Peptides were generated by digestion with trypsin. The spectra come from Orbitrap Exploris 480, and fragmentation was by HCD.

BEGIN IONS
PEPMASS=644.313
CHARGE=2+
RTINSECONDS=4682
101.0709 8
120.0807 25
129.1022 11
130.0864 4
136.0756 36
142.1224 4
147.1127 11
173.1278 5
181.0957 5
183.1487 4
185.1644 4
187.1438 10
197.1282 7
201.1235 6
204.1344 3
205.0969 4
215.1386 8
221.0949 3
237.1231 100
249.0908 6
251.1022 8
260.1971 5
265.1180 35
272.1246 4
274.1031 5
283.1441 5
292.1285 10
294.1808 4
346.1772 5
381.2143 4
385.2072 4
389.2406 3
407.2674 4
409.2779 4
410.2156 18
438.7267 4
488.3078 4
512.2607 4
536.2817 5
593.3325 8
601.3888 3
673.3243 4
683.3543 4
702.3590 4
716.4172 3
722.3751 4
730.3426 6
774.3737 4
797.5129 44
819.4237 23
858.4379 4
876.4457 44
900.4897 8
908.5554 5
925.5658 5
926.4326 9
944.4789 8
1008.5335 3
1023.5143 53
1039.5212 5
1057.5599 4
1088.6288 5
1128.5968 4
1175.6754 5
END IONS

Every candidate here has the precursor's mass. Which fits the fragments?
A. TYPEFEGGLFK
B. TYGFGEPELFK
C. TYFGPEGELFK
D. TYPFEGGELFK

Answer C: TYFGPEGELFK. Tally of matched b and y ions: 6 for A, 8 for B, 12 for C and 7 for D.

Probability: 99%
Ions assigned: imm. F = 120.0807, y1-18 = 129.1022, y1-17 = 130.0864, imm. Y = 136.0756, y1 = 147.1127, FG internal = 205.0969, a2 = 237.1231, b2 = 265.1180, y2 = 294.1808, y3 = 407.2674, y7^2 = 410.2156, y8^2 = 438.7267, y9^2 = 512.2607, y5 = 593.3325, y6 = 722.3751, y7 = 819.4237, y8-18 = 858.4379, y8 = 876.4457, y9 = 1023.5143
Looks chimeric with: LSYQPVIVLEK (2+), giving b2 = 201.1235, y3 = 389.2406, y4 = 488.3078, y5 = 601.3888, y7 = 797.5129, y8 = 925.5658, y9 = 1088.6288